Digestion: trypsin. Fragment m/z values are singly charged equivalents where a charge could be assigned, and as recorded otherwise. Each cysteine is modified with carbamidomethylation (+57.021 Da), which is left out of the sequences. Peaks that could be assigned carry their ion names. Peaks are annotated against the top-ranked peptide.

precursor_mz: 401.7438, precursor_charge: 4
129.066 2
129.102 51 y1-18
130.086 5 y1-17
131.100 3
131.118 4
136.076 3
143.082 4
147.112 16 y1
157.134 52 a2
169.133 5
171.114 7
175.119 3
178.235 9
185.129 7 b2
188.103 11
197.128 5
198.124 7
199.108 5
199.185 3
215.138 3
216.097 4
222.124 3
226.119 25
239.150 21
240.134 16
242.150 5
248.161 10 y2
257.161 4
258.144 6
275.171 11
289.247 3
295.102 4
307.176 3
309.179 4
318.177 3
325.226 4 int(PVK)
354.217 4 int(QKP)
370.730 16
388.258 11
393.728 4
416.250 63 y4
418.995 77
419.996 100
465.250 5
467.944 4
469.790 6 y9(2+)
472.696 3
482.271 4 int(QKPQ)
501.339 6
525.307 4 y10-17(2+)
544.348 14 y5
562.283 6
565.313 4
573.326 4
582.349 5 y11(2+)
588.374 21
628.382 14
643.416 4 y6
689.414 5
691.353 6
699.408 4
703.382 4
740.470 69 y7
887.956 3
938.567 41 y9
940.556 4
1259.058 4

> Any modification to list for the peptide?
None.

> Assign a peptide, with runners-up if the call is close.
{"ALQKPQPTPVKPATK": "99%"}